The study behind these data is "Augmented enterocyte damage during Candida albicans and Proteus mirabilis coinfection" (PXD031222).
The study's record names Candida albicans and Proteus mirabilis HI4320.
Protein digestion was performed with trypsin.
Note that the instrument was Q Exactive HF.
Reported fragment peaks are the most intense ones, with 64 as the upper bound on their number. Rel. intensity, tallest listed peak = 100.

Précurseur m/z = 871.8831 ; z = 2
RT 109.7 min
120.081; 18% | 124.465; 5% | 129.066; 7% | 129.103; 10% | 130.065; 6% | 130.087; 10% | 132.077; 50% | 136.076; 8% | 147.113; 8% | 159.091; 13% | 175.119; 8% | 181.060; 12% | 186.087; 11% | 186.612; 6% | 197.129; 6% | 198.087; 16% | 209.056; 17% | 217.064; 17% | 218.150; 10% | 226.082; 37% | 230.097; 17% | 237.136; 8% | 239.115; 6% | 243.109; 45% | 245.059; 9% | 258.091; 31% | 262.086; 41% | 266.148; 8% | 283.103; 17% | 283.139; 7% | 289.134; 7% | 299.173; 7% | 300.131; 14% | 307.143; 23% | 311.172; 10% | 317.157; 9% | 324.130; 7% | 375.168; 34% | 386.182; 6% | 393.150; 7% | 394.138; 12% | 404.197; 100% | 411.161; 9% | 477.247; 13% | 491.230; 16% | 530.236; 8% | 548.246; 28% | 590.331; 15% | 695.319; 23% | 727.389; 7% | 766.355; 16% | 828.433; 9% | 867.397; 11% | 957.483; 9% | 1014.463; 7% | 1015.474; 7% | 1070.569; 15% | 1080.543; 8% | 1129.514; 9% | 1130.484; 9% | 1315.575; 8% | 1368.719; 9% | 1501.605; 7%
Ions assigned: y1 +K = 147.113, y2 +C[Carbamidomethyl] = 307.143, y3 +P = 404.197, y4 +S = 491.230, y5 +G = 548.246, y6 +F = 695.319, y7 +A = 766.355, y8 +T = 867.397, y9 +F = 1014.463, y11 +WD = 1315.575, b2 +NQ = 243.109, b3 +G = 300.131, y1-H2O = 129.103, y1-NH3 = 130.087, y2-H2O = 289.134, y5-H2O = 530.236, y7-NH3++ = 375.168, b2-NH3 = 226.082, b3-NH3 = 283.103, b4-NH3 = 411.161, int(QG) = 186.087, int(PC[Carbamidomethyl]-CO) = 230.097, int(PC[Carbamidomethyl]) = 258.091, imm. F = 120.081, imm. W = 159.091, y9 iso1 = 1015.474
Sequences that fit: {"NQGQWDFTAFGSPC[Carbamidomethyl]K": "99%"}
Modified residues: carbamidomethylation on C14 | Monoisotopic mass: 1741.7519 Da | Explained intensity: 56% | Bond coverage: 12 of 14 | From protein: Tellurite resistance protein (terZ, B4EW76) | Position in protein: 163-177 | Order taken from the database: N1-Q2, W5-D6